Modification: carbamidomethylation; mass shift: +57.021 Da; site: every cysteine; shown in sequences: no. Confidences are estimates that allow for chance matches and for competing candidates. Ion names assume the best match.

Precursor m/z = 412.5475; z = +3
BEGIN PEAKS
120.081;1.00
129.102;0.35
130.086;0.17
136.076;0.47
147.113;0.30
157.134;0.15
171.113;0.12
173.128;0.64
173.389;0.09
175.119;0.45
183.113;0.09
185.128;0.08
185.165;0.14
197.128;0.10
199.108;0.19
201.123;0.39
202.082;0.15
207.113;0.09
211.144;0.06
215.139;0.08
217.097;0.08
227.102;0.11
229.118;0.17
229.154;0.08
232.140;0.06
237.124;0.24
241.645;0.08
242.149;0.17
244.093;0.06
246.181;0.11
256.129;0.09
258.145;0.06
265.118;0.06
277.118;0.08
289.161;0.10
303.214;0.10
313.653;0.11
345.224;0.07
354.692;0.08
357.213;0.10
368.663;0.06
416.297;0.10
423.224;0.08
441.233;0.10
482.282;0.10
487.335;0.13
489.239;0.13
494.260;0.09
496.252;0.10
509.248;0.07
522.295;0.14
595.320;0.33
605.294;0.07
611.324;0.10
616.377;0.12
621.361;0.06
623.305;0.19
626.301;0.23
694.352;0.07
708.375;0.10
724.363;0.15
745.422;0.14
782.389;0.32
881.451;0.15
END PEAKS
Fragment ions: 175.12 (y1 +R), 303.21 (y2 +K), 416.30 (y3 +L), 487.34 (y4 +A), 616.38 (y5 +E), 745.42 (y6 +E), 227.10 (b2 +PE), 199.11 (a2), 136.08 (imm(Y))
Proposed peptides:
#1 PETYEEALKR: good, 95%
Modified residues: none
Monoisotopic mass: 1234.6194 Da
Error: +1.1 ppm
Intensity explained: 18%

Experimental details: Experimental condition: organism: human gut microbiota; material: fecal microbes (stool). Digest: trypsin. Which instrument and fragmentation? Orbitrap Fusion and HCD.